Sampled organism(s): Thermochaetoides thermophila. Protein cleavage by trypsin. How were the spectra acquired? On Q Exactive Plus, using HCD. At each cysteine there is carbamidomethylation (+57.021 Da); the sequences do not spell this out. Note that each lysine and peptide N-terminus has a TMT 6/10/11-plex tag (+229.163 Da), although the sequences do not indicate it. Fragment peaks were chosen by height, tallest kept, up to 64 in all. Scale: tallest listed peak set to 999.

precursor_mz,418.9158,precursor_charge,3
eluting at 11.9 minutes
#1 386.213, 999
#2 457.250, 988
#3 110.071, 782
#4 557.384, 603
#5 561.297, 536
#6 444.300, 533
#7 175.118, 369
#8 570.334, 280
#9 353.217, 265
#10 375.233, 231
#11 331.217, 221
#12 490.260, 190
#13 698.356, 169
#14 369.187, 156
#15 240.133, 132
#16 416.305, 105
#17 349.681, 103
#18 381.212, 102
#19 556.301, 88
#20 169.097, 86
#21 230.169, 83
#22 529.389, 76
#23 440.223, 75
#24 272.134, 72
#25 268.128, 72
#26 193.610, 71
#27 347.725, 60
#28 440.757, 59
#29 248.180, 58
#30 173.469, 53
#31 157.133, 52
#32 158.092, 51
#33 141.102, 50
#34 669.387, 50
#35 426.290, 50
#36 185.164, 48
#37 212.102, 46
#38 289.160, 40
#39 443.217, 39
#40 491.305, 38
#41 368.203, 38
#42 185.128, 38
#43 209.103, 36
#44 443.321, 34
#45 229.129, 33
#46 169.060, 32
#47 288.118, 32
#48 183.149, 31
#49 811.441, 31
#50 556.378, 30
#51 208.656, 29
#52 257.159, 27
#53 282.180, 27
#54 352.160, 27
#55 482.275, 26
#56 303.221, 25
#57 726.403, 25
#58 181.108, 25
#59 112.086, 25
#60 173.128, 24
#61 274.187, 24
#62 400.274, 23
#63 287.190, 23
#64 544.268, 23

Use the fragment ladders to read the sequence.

The 3+ precursor ion, m/z 418.9158, has neutral mass 1253.726 Da.

y ladder, starting at 19.018 for water plus a proton, read from the C-terminus:
y1 175.118: +156.100 = R
y2 274.187: +99.069 = V
y3 375.233: +101.046 = T
y4 490.260: +115.027 = D
y5 561.297: +71.037 = A
y6 698.356: +137.059 = H
y7 811.441: +113.085 = L/I
Last y ion to whole peptide (MH+): 443.29 = a gap that could be L/I + T, after taking off the terminal +229.16

Start at 1.007 (a proton) and follow the b series from the N-terminus:
b1 331.217: +330.210 = T with the terminal +229.16
b2 444.300: +113.083 = L/I
b3 557.384: +113.084 = L/I

The sequence assigned to this spectrum is TILHADTVR, and its computed mass is 1253.729 Da. The steps do not tell L from I, so the letters chosen there are not shown by the ladders.

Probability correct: 99%
Annotated peaks:
| m/z | ion |
|---|---|
| 110.071 | imm(H) |
| 112.086 | imm(R-NH3) |
| 158.092 | y1-NH3 |
| 175.118 | y1 |
| 181.108 | internal HA-CO |
| 209.103 | internal HA |
| 230.169 | cleaved tag |
| 257.159 | y2-NH3 |
| 274.187 | y2 |
| 288.118 | internal ADT |
| 303.221 | a1 |
| 331.217 | b1 |
| 347.725 | b4²⁺ |
| 349.681 | y6²⁺ |
| 375.233 | y3 |
| 416.305 | a2 |
| 426.290 | b2-H2O |
| 440.757 | b6²⁺ |
| 444.300 | b2 |
| 482.275 | b7-H2O²⁺ |
| 490.260 | y4 |
| 529.389 | a3 |
| 544.268 | y5-NH3 |
| 557.384 | b3 |
| 561.297 | y5 |
| 698.356 | y6 |
| 811.441 | y7 |